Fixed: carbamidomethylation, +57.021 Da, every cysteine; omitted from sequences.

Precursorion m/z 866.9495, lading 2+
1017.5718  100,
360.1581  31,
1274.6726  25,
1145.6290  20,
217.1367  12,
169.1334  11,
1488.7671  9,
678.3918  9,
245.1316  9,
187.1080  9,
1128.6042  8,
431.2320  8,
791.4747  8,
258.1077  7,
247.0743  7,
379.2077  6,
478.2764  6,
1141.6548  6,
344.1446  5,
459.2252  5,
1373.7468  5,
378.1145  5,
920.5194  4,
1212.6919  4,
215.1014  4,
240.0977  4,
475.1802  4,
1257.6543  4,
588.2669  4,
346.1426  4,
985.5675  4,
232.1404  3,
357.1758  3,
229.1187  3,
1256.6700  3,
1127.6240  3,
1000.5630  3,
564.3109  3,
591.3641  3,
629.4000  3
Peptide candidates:
* LMDVEQPELSIVFGR 99%
Modified residues: none | Mass error: -1.2 ppm | Matched intensity: 90% | Species: Streptococcus mutans
Ions assigned: DV-28 internal 187.1080, DV internal 215.1014, a2 217.1367, VE internal 229.1187, y2 232.1404, EQ-18 internal 240.0977, b2 245.1316, MD internal 247.0743, EQ internal 258.1077, DVE internal 344.1446, MDV internal 346.1426, VEQ internal 357.1758, b3 360.1581, y3 379.2077, a4 431.2320, b4 459.2252, y4 478.2764, y10-18^2+ 564.3109, b5 588.2669, y5 591.3641, y6 678.3918, y7 791.4747, y8 920.5194, y9 1017.5718, y10-18 1127.6240, y10-17 1128.6042, y10 1145.6290, y11-18 1256.6700, y11-17 1257.6543, y11 1274.6726, y12 1373.7468, y13 1488.7671
Likely also present: MMDAAAGVEQVAANIIK [z=2] - b3 378.1145, y6 629.4000, y9 985.5675, y11 1141.6548, y12 1212.6919

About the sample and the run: The origin of the sample is Streptococcus mutans serotype C. Sample details: material: cytoplasmic membrane; medium: Terleckyj defined medium; genotype: sfp deletion. Digestion: trypsin. Note that the instrument was Q Exactive HF.